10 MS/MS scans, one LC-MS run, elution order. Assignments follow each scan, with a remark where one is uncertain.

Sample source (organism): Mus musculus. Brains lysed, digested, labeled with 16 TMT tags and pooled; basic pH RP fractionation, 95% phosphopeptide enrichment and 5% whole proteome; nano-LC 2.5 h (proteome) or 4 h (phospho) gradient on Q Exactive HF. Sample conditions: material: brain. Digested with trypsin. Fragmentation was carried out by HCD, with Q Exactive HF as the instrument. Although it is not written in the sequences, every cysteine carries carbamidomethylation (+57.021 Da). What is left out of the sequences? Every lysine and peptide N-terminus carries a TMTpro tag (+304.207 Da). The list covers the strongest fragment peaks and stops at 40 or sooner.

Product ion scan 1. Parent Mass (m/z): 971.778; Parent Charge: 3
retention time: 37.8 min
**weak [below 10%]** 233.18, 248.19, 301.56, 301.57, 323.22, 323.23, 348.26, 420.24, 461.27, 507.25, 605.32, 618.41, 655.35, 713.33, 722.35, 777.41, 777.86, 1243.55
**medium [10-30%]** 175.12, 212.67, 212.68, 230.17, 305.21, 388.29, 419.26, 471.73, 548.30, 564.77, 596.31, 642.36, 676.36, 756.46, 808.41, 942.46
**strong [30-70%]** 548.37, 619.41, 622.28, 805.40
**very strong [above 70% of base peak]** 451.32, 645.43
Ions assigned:
mz,ion
451.32,y1 +K
548.37,y2 +P
645.43,y3 +P
323.22,y3²⁺
419.26,b1 +N
548.30,b2 +E
605.32,b3 +G
676.36,b4 +A
805.40,b5 +E
942.46,b6 +H
471.73,b6²⁺
507.25,b7²⁺ +A
564.77,b8²⁺ +D
1243.55,b9 +D
622.28,b9²⁺
756.46,y4-H2O
713.33,b11-H3PO4²⁺
777.41,a5
305.21,tag ion
Ranking:
1. NEGAEHADDLS[Phospho]QQEDDEPPK with an M+1 precursor [98%]
Mods: phosphorylation on S11; Order not fixed by the main ion series: L10-E17

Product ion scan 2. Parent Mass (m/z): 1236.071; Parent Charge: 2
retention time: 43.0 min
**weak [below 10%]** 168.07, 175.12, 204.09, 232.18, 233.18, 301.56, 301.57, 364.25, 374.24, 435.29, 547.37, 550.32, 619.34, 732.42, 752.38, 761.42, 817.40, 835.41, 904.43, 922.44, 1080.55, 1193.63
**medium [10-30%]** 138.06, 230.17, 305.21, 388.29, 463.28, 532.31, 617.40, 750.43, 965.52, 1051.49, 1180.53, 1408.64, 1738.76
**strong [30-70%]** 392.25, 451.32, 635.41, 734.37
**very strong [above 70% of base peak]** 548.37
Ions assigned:
mz,ion
451.32,y1 +K
548.37,y2 +P
635.41,y3 +S
750.43,y4 +D
965.52,y6 +SQ
392.25,b1 +S
463.28,b2 +A
550.32,b3 +S
752.38,b5 +SD
617.40,y3-H2O
732.42,y4-H2O
532.31,b3-H2O
619.34,b4-H2O
734.37,b5-H2O
835.41,b6-H3PO4
922.44,b7-H3PO4
1051.49,b8-H3PO4
1180.53,b9-H3PO4
364.25,a1
435.29,a2
305.21,tag ion
Ranking:
1. SASSDT[Phospho]SEELNSQDSPK with an M+1 precursor [45%]
2. SASSDTS[Phospho]EELNSQDSPK with an M+1 precursor [30%]
3. SASS[Phospho]DTSEELNSQDSPK with an M+1 precursor [10%]
4. another sequence or form [15%]
The peaks do not settle the modification site.

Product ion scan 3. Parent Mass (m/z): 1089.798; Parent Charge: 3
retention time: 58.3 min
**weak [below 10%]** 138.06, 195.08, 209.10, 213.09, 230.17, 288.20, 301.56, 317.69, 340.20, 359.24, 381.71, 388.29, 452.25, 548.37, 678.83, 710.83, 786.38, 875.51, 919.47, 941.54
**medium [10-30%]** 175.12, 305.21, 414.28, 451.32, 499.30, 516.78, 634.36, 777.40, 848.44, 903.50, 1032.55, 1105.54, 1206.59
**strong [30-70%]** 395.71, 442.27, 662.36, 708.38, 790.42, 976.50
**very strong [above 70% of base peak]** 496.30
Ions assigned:
mz,ion
175.12,y1 +R
288.20,y2 +L
359.24,y3 +A
496.30,y4 +H
708.38,y6 +PD
442.27,b1 +H
499.30,b2 +G
662.36,b3 +Y
790.42,b4 +Q
395.71,b4²⁺
903.50,b5 +L
452.25,b5²⁺
1032.55,b6 +E
516.78,b6²⁺
777.40,y7-H3PO4
848.44,y8-H3PO4
919.47,y9-H3PO4
976.50,y10-H3PO4
1105.54,y11-H3PO4
1206.59,y12-H3PO4
710.83,b10-H3PO4²⁺
414.28,a1
634.36,a3
875.51,a5
209.10,int HA
213.09,int PD
305.21,tag ion
Ranking:
1. HGYQLEM[Oxidation]GS[Phospho]DVDTETEGAAS[Phospho]PDHALR with an M+1 precursor [98%]
Mods: oxidation on M7, phosphorylation on S9 and phosphorylation on S20; Order not fixed by the main ion series: M7-S20, P21-D22

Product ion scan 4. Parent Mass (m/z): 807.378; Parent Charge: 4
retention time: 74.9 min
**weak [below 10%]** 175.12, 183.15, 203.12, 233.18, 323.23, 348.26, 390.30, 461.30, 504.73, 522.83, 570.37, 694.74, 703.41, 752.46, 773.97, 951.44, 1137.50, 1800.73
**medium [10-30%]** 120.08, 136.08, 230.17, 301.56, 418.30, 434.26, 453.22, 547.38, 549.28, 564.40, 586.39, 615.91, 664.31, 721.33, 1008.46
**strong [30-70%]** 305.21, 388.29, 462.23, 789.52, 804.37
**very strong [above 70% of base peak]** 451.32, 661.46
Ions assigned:
mz,ion
451.32,y1 +K
564.40,y2 +L
661.46,y3 +P
547.38,y4²⁺ +K
615.91,y5²⁺ +H
434.26,b1 +E
549.28,b2 +D
664.31,b3 +D
721.33,b4 +G
804.37,b5-H3PO4
951.44,b6-H3PO4
1008.46,b7-H3PO4
1137.50,b8-H3PO4
570.37,int HK
120.08,imm F
136.08,imm Y
305.21,tag ion
Ranking:
1. EDDGT[Phospho]FGEYS[Phospho]DAEDHKPLK with an M+1 precursor [60%]
2. EDDGT[Phospho]FGEY[Phospho]SDAEDHKPLK with an M+1 precursor [35%]
The peaks do not settle the modification site.

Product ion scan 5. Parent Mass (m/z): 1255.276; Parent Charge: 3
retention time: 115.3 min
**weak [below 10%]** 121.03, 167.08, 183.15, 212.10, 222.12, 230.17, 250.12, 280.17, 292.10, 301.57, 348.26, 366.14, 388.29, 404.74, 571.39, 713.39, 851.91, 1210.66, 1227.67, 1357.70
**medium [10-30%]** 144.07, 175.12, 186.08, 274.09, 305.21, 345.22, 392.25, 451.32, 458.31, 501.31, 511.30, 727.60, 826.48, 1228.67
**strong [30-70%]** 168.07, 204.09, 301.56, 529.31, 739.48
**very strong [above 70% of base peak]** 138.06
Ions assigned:
mz,ion
175.12,y1 +R
345.22,y3 +GI
458.31,y4 +L
571.39,y5 +L
739.48,y7 +PA
392.25,b1 +S
529.31,b2 +H
713.39,b4 +PS
826.48,b5 +L
1357.70,b10
1227.67,y13-H3PO4
511.30,b2-H2O
404.74,b5-H2O²⁺
501.31,a2
305.21,tag ion
1228.67,y13-H3PO4 13C
Ranking:
1. SHPSLSTTNQQM[Oxidation]S[Phospho]PIIQSVGSTSSS[Phospho]PALLGIR with an M+2 precursor [35%]
2. SHPSLSTTNQQM[Oxidation]SPIIQS[Phospho]VGSTSSS[Phospho]PALLGIR with an M+2 precursor [5%]
3. SHPSLSTTNQQM[Oxidation]S[Phospho]PIIQSVGSTS[Phospho]SSPALLGIR with an M+2 precursor [5%]
4. SHPSLSTTNQQM[Oxidation]S[Phospho]PIIQSVGS[Phospho]TSSSPALLGIR with an M+2 precursor [5%]
5. another sequence or form [50%]
The peaks do not settle the modification site.

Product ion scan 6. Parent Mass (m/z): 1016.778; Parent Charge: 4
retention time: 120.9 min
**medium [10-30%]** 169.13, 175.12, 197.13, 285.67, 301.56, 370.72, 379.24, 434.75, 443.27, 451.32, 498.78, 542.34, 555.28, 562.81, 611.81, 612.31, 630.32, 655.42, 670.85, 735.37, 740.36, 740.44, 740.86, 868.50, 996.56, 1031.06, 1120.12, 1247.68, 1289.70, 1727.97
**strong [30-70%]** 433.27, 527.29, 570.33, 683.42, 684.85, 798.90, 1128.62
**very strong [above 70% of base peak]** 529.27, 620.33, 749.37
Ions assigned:
mz,ion
175.12,y1 +R
529.27,y4 +PQE
433.27,b1 +Q
570.33,b2 +H
285.67,b2²⁺
683.42,b3 +L
740.44,b4 +G
370.72,b4²⁺
868.50,b5 +Q
434.75,b5²⁺
996.56,b6 +Q
498.78,b6²⁺
527.29,b7²⁺ +G
562.81,b8²⁺ +A
620.33,b9²⁺ +D
684.85,b10²⁺ +E
749.37,b11²⁺ +E
798.90,b12²⁺ +V
612.31,y5-H3PO4
1289.70,y11-H3PO4
1128.62,y20-H3PO4²⁺
611.81,b9-NH3²⁺
740.36,b11-H2O²⁺
740.86,b11-NH3²⁺
542.34,a2
655.42,a3
169.13,int PV-CO
197.13,int PV
555.28,int PVTQE
Ranking:
1. QHLGQQGADEEVIPVTQETVVLPIPVRDT[Phospho]PQER with an M+1 precursor [80%]
2. QHLGQQGADEEVIPVT[Phospho]QETVVLPIPVRDTPQER with an M+1 precursor [10%]
3. QHLGQQGADEEVIPVTQET[Phospho]VVLPIPVRDTPQER with an M+1 precursor [5%]
The peaks do not settle the modification site.

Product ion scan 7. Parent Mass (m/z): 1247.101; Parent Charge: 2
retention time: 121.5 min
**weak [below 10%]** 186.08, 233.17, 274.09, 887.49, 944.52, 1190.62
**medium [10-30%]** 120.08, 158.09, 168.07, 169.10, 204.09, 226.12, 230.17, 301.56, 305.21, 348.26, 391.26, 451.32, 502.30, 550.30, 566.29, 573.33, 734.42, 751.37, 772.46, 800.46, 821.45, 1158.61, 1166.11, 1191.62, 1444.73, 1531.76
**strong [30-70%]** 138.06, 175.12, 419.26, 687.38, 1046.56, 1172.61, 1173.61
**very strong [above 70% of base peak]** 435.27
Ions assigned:
mz,ion
175.12,y1 +R
435.27,y3 +FI
550.30,y4 +D
734.42,y6 +AL
821.45,y7 +S
1046.56,y9 +PQ
1190.62,y11 +GS
419.26,b1 +N
566.29,b2 +M[Oxidation]
751.37,b4 +AN
158.09,y1-NH3
1172.61,y11-H2O
502.30,b2-CH4SO
573.33,b3-CH4SO
687.38,b4-CH4SO
800.46,b5-CH4SO
391.26,a1
226.12,int PQ
120.08,imm F
305.21,tag ion
1173.61,y11-H2O 13C
1191.62,y11 13C
Ranking:
1. NM[Oxidation]ANLS[Phospho]GVN[Deamidated]GSPQSALDFIR with an M+1 precursor [65%]
2. NM[Oxidation]ANLS[Phospho]GVNGSPQSALDFIR with an M+2 precursor [15%]
3. NM[Oxidation]ANLSGVNGS[Phospho]PQSALDFIR with an M+2 precursor [5%]

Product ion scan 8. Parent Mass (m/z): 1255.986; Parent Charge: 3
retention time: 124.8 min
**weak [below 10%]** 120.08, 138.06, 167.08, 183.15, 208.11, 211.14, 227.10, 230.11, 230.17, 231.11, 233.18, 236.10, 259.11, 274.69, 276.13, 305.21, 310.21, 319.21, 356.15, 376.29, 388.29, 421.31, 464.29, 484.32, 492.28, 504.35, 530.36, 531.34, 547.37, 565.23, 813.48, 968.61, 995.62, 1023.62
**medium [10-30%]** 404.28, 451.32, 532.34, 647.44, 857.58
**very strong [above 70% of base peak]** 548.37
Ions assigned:
mz,ion
451.32,y1 +K
548.37,y2 +P
274.69,y2²⁺
647.44,y3 +V
857.58,y5 +PI
404.28,b1 +V
532.34,b2 +Q
813.48,b5 +PPS
1023.62,b7 +PL
530.36,y2-H2O
968.61,y6-NH3
376.29,a1
504.35,a2
995.62,a7
183.15,int PL-CO
211.14,int PL
227.10,int PE
230.11,int TQ
276.13,int QF
310.21,int PIV
356.15,int PEE
492.28,int PPSPL
120.08,imm F
305.21,tag ion
Ranking:
1. VQPPSPLPSSIDSNSS[Phospho]PEEATQFQPIVPK with an M+1 precursor [40%]
2. VQPPSPLPS[Phospho]SIDSNSSPEEATQFQPIVPK with an M+1 precursor [10%]
3. VQPPSPLPSS[Phospho]IDSNSSPEEATQFQPIVPK with an M+1 precursor [10%]
4. VQPPSPLPSSIDSNSSPEEAT[Phospho]QFQPIVPK with an M+1 precursor [10%]
5. another sequence or form [30%]
The peaks do not settle the modification site.

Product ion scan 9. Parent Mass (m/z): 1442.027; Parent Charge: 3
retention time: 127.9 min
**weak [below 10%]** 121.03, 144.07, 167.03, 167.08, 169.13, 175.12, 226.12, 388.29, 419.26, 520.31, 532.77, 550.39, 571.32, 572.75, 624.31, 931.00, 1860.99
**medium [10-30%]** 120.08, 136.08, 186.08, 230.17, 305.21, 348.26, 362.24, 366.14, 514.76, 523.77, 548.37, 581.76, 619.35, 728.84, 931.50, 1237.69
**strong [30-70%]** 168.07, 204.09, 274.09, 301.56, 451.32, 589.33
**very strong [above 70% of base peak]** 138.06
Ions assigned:
mz,ion
451.32,y1 +K
548.37,y2 +P
1237.69,y8
619.35,y8²⁺
362.24,b1 +G
419.26,b2 +G
520.31,b3 +T
1860.99,y14-H3PO4
931.00,y14-H3PO4²⁺
589.33,b4-H3PO4
120.08,imm F
136.08,imm Y
305.21,tag ion
931.50,y14-H3PO4²⁺ 13C
Ranking:
1. GGTS[Phospho]PYNTLIAESVGFNPSSPPVFNS[Phospho]PGSYREPK with an M+2 precursor [55%]
2. another sequence or form [45%]

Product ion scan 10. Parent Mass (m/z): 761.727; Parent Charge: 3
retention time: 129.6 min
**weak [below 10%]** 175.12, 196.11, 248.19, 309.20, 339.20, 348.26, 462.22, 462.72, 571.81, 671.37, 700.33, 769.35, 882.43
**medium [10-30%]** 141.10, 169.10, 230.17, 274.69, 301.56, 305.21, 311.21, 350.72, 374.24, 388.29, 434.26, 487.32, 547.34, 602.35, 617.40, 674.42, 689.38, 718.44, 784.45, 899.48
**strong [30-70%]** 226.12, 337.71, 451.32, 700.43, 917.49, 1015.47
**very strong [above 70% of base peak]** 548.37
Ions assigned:
mz,ion
451.32,y1 +K
548.37,y2 +P
274.69,y2²⁺
700.33,b3 +S[Phospho]LD
1015.47,b6 +SLD
617.40,y3-H3PO4
309.20,y3-H3PO4²⁺
718.44,y4-H3PO4
487.32,b2-H3PO4
602.35,b3-H3PO4
689.38,b4-H3PO4
769.35,b4-H2O
882.43,b5-H2O
917.49,b6-H3PO4
141.10,int PA-CO
169.10,int PA
226.12,int PAG
339.20,int PAGL
305.21,tag ion
Ranking:
1. S[Phospho]LDSLDPAGLLTS[Phospho]PK with an M+1 precursor [95%]
Mods: phosphorylation on S1 and phosphorylation on S13; Order not fixed by the main ion series: S1-D3, S4-D6, P7-S13